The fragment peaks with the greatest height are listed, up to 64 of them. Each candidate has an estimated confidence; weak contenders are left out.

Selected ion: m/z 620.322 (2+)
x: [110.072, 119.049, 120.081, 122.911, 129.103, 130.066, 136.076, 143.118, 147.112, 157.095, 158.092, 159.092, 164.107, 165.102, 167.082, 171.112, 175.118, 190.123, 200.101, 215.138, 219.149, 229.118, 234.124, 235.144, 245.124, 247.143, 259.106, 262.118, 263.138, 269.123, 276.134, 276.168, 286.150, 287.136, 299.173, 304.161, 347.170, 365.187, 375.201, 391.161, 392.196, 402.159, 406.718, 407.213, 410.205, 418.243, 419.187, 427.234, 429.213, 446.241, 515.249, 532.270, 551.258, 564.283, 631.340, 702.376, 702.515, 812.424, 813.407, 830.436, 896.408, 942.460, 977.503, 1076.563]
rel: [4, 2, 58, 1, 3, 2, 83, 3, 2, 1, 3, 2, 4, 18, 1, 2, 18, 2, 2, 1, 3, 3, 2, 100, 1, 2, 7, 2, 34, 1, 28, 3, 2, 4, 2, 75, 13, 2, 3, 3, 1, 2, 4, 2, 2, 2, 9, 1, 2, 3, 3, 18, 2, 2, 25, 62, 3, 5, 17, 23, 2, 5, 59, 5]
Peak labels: 175.118: y1+ +R, 304.161: y2+ +E, 419.187: y3+ +D, 532.270: y4+ +L, 631.340: y5+ +V, 702.376: y6+ +A, 830.436: y7+ +Q, 977.503: y8+ +F, 1076.563: y9+ +V, 263.138: b2+ +YV, 410.205: b3+ +F, 158.092: y1-NH3+, 286.150: y2-H2O+, 287.136: y2-NH3+, 402.159: y3-NH3+, 515.249: y4-NH3+, 812.424: y7-H2O+, 813.407: y7-NH3+, 406.718: y7-H2O++, 245.124: b2-H2O+, 392.196: b3-H2O+, 235.144: a2+, 143.118: internal AV-CO, 171.112: internal AV, 200.101: internal QA, 219.149: internal VF-CO, 229.118: internal LD, 247.143: internal VF, 276.134: internal FQ, 299.173: internal QAV, 347.170: internal FQA, 375.201: internal VFQ, 446.241: internal VFQA, 120.081: Imm-F, 136.076: Imm-Y
First choice: YVFQAVLDER 0.99
Chemical formula: C57H86N14O17
Monoisotopic mass: 1238.6295 Da
Explained intensity: 89%
Bonds covered: 9 of 9
Measured neutral mass: 1238.629 Da

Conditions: Digest: trypsin. Spectra from Q Exactive, fragmentation method HCD.